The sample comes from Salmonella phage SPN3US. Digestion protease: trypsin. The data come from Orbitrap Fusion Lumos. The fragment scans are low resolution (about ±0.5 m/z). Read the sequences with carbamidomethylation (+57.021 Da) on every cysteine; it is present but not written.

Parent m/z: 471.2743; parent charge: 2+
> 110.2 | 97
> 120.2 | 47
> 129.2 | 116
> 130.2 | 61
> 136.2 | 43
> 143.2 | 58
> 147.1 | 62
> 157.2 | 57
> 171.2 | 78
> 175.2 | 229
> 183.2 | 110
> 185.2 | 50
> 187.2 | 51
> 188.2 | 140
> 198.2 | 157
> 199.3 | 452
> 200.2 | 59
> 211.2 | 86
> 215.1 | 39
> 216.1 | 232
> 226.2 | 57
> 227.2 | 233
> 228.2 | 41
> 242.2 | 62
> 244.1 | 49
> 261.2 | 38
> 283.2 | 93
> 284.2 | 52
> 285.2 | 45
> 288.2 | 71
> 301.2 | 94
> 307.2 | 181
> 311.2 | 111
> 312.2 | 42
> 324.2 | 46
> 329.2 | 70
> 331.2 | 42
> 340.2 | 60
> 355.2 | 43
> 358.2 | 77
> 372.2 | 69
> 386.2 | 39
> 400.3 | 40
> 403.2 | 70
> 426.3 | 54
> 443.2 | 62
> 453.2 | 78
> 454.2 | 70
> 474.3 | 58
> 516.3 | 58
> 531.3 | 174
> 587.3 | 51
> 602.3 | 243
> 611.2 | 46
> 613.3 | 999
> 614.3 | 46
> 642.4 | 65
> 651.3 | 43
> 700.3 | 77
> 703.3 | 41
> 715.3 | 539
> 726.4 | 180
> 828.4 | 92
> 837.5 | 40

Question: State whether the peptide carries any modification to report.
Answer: The answer is no.

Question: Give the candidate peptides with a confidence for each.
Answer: NTLPILDR (prob. 99%)

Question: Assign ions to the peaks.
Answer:
157.2	y1-H2O+
175.2	y1+
188.2	a2+
198.2	b2-H2O+
199.3	b2-NH3+
216.1	b2+
301.2	a3+
307.2	y5++
311.2	b3-H2O+
329.2	b3+
386.2	y3-NH3+
403.2	y3+
426.3	b4+
516.3	y4+
613.3	y5+
614.3	y5+ M+1
726.4	y6+

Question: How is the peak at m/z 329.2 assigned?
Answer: The ion b3+ accounts for m/z 329.2: the first 3 residues (NTL), charge 1+.

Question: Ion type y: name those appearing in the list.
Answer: y1, y3, y4, y5 and y6.

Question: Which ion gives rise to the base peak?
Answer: Peak m/z 613.3 -> y5+: the last 5 residues (PILDR), charge 1+.